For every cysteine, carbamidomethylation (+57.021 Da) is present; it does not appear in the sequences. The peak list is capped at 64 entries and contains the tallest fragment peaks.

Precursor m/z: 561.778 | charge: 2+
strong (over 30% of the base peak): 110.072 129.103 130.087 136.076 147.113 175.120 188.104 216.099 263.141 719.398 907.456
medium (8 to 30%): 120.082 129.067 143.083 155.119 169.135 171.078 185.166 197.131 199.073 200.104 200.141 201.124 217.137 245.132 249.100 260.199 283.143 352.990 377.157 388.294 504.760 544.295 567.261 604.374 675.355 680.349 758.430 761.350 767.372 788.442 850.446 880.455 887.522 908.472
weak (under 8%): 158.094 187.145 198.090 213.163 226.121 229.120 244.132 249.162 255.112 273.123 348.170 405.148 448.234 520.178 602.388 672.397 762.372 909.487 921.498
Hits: {"NTGMDTDKIK": "99%"}
Molecular formula: C45H79N13O18S
Monoisotopic mass: 1121.5387 Da
Intensity explained: 40%
From protein: T-complex protein 1 subunit beta (CCT2, P78371)
Organism: Homo sapiens
Measured neutral mass: 1121.541 Da
Stretches of unproven order: T6-D7
Assigned peaks: 129.103: y1-H2O; 130.087: y1-NH3; 147.113: y1; 188.104: a2; 198.090: b2-H2O; 199.073: b2-NH3; 216.099: b2; 255.112: b3-H2O; 260.199: y2; 273.123: b3; 388.294: y3; 405.148: TGMD internal; 504.760: y9^2; 604.374: y5; 719.398: y6; 850.446: y7; 907.456: y8

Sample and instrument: The specimen is from Homo sapiens. Fragmentation type: HCD.